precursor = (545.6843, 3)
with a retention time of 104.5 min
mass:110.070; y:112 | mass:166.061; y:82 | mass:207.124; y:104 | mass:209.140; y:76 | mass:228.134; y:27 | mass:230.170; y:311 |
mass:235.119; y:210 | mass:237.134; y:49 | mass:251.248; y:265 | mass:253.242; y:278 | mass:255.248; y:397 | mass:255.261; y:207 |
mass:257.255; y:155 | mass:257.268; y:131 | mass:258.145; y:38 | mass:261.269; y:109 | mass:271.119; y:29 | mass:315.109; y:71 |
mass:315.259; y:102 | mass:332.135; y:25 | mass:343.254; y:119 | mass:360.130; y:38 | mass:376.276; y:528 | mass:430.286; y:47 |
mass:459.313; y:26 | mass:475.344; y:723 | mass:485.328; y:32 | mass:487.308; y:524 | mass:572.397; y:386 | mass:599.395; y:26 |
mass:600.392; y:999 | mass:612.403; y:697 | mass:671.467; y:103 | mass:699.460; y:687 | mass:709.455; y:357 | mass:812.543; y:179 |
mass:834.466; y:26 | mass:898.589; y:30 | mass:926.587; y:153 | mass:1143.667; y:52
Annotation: 376.28: y1 +K[TMT6plex], 475.34: y2 +V, 612.40: y3 +H, 709.46: y4 +P, 343.25: b1 +[TMT6plex]-I, 430.29: b2 +S, 487.31: b3 +G, 600.39: b4 +I, 699.46: b5 +V, 812.54: b6 +L, 926.59: b7 +N, 1143.67: b9-17, 315.26: a1, 459.31: a3, 572.40: a4, 671.47: a5, 898.59: a7, 207.12: internal PH-28, 209.14: internal HV-28, 228.13: internal LN, 235.12: internal PH, 237.13: internal HV, 258.15: internal SGI, 110.07: H immonium, 230.17: cleaved tag
Top hit: [TMT6plex]-ISGIVLNPHVK[TMT6plex]
ID confidence: secure, 99%
Mods: a TMT 6/10/11-plex tag on the N-terminus and a TMT 6/10/11-plex tag on K11
Calculated monoisotopic mass: 1634.0285 Da
Error: +1.6 ppm
Intensity explained: 78%
Backbone bonds with an ion: 10 of 10
Observed mass: 1634.031 Da
Residues the ladder does not order: none

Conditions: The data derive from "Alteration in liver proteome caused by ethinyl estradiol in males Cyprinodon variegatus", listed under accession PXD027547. Sample: Cyprinodon variegatus. Recorded for this sample: run type: fraction series; material: liver; sex: male; TMT mix: 5 ethinyl estradiol 100 ng/L pools and 5 solvent control (DMSO) pools; time: 7 days exposure. Digestion was done with trypsin. The mass spectrometer used for acquisition was LTQ Orbitrap Elite.